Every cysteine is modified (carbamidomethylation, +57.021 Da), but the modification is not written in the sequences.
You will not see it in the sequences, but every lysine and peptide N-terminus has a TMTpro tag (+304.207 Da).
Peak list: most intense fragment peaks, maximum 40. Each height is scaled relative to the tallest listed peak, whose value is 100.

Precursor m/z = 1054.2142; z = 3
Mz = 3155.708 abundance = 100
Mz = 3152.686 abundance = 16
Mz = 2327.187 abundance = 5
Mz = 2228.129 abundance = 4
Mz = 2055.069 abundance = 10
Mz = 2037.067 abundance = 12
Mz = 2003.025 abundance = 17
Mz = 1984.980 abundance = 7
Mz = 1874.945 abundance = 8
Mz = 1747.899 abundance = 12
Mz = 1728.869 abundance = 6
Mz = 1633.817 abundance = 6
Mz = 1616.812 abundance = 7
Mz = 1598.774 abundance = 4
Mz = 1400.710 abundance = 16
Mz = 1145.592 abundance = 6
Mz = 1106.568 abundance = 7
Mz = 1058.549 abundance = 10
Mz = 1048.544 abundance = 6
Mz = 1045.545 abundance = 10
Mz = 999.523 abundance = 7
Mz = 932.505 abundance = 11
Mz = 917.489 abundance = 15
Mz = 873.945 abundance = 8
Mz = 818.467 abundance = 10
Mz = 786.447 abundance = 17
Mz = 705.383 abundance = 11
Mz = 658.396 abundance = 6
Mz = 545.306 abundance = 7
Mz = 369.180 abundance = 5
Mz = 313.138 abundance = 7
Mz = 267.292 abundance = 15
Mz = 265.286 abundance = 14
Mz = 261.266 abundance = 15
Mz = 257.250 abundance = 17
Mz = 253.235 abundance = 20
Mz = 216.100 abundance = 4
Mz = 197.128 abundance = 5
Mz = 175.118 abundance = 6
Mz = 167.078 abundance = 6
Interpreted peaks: 175.118 y(1) +R; 545.306 y(4) +QLE; 658.396 y(5) +L; 786.447 y(6) +Q; 917.489 y(7) +M; 1045.545 y(8) +Q; 999.523 y(17) 2+; 2055.069 y(18) +G; 705.383 b(5); 818.467 b(6) +L; 932.505 b(7) +N; 1106.568 b(9) +SS; 1633.817 b(15); 1874.945 b(17) +LQ; 2003.025 b(18) +Q; 2037.067 y(18)-H2O; 1145.592 b(10)-H2O; 1400.710 b(13)-H2O; 1616.812 b(15)-NH3; 1728.869 b(16)-H2O; 1984.980 b(18)-H2O; 1048.544 prec-NH3 3+
Proposed sequence: SAGGQLNSSGPSASQLQQLQMQLQLER
How sure: 0.99
Modified residues: only the fixed ones
Molecular formula: C125[13C]7H223N39[15N]2O46S
Mass error: -1.9 ppm
Matched intensity: 44%
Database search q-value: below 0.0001
Residues the ladder does not order: S1-Q5, P11-Q15, L16-Q17, Q24-E26

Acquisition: Sample source (organism): Cricetulus griseus. Experimental condition: run type: fraction series; strain: CHO-K1 GS; material: cells; extract: tryptic peptides, high pH reversed-phase fraction; fraction: fraction 3. Digestion protease: trypsin. The mass spectrometer was timsTOF Pro.